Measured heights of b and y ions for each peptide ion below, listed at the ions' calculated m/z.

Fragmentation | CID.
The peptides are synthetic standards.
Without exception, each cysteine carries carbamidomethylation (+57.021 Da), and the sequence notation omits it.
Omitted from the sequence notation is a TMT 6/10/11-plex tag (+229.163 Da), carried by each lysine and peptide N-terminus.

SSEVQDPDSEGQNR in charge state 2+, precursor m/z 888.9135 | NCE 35
474.242 9 y4
533.277 4 b3
573.245 1 y10(2+)
622.779 1 y11(2+)
632.345 7 b4
687.300 2 y12(2+)
690.317 64 y6
760.404 9 b5
805.344 5 y7
875.431 100 b6
902.396 74 y8
1017.423 2 y9
1087.510 32 b8
1145.482 5 y10
1244.550 2 y11
1460.625 2 y13
1602.708 3 b13

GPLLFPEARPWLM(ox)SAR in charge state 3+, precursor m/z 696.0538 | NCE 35
287.192 4 b1
333.188 2 y3
438.723 3 y7(2+)
497.328 5 b3
552.293 100 y9(2+)
593.308 2 y5
605.861 31 b9(2+)
610.413 22 b4
616.814 2 y10(2+)
654.387 2 b10(2+)
665.340 95 y11(2+)
738.874 3 y12(2+)
747.427 3 b11(2+)
757.481 22 b5
795.417 1 y13(2+)
803.969 8 b12(2+)
854.534 2 b6
876.440 16 y7
877.487 16 b13(2+)
900.485 8 y15(2+)
921.003 6 b14(2+)
956.521 19 b15(2+)
983.576 55 b7
1054.613 2 b8

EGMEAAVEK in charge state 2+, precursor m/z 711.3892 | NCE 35
359.213 39 b1
376.276 78 y1
416.234 24 b2
505.318 78 y2
547.275 43 b3
604.387 58 y3
675.424 65 y4
676.317 100 b4
746.461 85 y5
747.354 72 b5
818.392 84 b6
875.504 45 y6
917.460 69 b7
1006.544 16 y7
1046.503 90 b8
1063.566 85 y8

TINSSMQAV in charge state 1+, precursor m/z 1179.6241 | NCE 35
331.218 5 b1
444.302 30 b2
558.345 41 b3
645.377 40 b4
732.409 63 b5
736.329 1 y7
863.449 63 b6
991.508 100 b7
1062.545 85 b8

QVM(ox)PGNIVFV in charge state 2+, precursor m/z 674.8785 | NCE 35
265.155 40 y2
364.223 19 y3
457.297 12 b2
477.307 7 y4
604.333 71 b3
745.424 60 y7
758.407 2 b5
872.450 17 b6
892.460 14 y8
985.534 52 b7
1084.602 100 b8

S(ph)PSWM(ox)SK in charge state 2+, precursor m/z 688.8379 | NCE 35
376.276 7 y1
397.169 82 b1
463.308 14 y2
490.757 3 y6(2+)
581.253 2 b3
610.343 16 y3
767.333 2 b4
796.422 10 y4
883.455 2 y5
914.368 5 b5
980.507 100 y6
1001.400 1 b6

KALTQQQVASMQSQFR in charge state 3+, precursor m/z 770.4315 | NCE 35
294.218 2 b1(2+)
329.736 3 b2(2+)
386.278 7 b3(2+)
436.802 7 b4(2+)
450.246 3 y3
500.831 19 b5(2+)
537.278 9 y4
564.861 39 b6(2+)
587.428 7 b1
628.890 100 b7(2+)
658.465 5 b2
665.337 15 y5
678.424 64 b8(2+)
713.943 49 b9(2+)
757.459 11 b10(2+)
796.377 11 y6
822.979 3 b11(2+)
872.597 7 b4
883.409 35 y7
887.008 10 b12(2+)
954.446 59 y8
994.554 8 b14(2+)
1000.656 10 b5
1053.515 30 y9
1068.088 7 b15(2+)
1128.714 4 b6
1181.573 15 y10
1256.773 2 b7
1309.632 5 y11
1538.738 1 y13

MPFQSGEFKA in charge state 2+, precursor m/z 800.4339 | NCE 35
361.211 34 b1
447.313 6 y2
458.263 3 b2
571.806 3 y8(2+)
594.381 17 y3
605.332 6 b3
620.332 14 y9(2+)
723.424 6 y4
733.390 10 b4
755.910 40 b9(2+)
780.445 13 y5
820.422 4 b5
867.477 20 y6
877.444 2 b6
995.536 10 y7
1006.487 12 b7
1142.604 4 y8
1153.555 4 b8
1239.657 100 y9

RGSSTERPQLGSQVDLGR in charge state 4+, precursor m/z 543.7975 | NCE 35
175.119 2 y1
335.188 1 b7(3+)
345.224 33 y3
410.225 1 b9(3+)
424.227 3 b6(2+)
447.919 1 b10(3+)
460.251 7 y4
466.927 2 b11(3+)
495.937 4 b12(3+)
502.278 4 b7(2+)
536.791 3 y10(2+)
538.623 1 b13(3+)
550.804 1 b8(2+)
559.320 4 y5
571.646 5 b14(3+)
609.989 100 b15(3+)
614.833 1 b9(2+)
663.368 3 y12(2+)
666.690 1 b17(3+)
671.375 2 b10(2+)
687.378 1 y6
699.886 2 b11(2+)
743.402 3 b12(2+)
778.413 1 y14(2+)
807.431 10 b13(2+)
831.432 2 y8
856.966 1 b14(2+)
914.479 3 b15(2+)

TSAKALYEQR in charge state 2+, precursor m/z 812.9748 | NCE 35
303.178 52 y2
331.218 8 b1
390.206 2 y6(2+)
418.250 6 b2
432.220 6 y3
459.295 12 b5(2+)
489.287 4 b3
515.837 14 b6(2+)
568.835 8 y7(2+)
595.283 14 y4
597.368 24 b7(2+)
604.353 11 y8(2+)
647.869 35 y9(2+)
661.890 43 b8(2+)
708.367 18 y5
725.919 77 b9(2+)
779.405 34 y6
846.545 22 b4
917.582 18 b5
1030.666 26 b6
1136.662 11 y7
1193.729 25 b7
1207.700 14 y8
1294.732 37 y9
1322.772 100 b8
1450.831 29 b9

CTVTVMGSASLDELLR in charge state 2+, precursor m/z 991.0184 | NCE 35
390.201 29 b1
401.287 18 y3
458.759 4 y8(2+)
491.249 35 b2
502.275 1 y9(2+)
530.330 91 y4
590.317 49 b3
596.306 3 y11(2+)
645.357 13 y5
691.365 65 b4
696.364 1 y13(2+)
745.898 6 y14(2+)
758.441 10 y6
790.433 77 b5
796.422 3 y15(2+)
845.473 23 y7
916.510 24 y8
921.474 60 b6
978.495 13 b7
1003.542 17 y9
1060.563 71 y10
1065.527 19 b8
1136.564 18 b9
1191.604 100 y11
1223.596 12 b10
1290.672 36 y12
1336.680 5 b11
1391.720 83 y13
1451.707 72 b12
1490.788 22 y14
1580.750 15 b13
1591.836 29 y15
1693.834 9 b14
1806.918 19 b15

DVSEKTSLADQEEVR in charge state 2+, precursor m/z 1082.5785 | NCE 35
345.197 4 b1
403.230 3 y3
444.266 3 b2
531.298 2 b3
660.331 49 y5
695.403 1 b9(2+)
752.917 23 b10(2+)
775.358 5 y6
816.946 4 b11(2+)
846.395 7 y7
860.949 7 y13(2+)
881.467 6 b12(2+)
910.484 100 y14(2+)
945.988 14 b13(2+)
959.479 5 y8
995.523 9 b14(2+)
1017.598 8 b5
1046.511 9 y9
1118.646 4 b6
1147.559 8 y10
1205.678 3 b7
1318.762 5 b8
1389.799 4 b9
1504.817 58 y11
1632.885 2 b11
1633.859 3 y12
1720.891 4 y13
1761.927 3 b12
1819.960 4 y14
1890.970 7 b13
1990.038 4 b14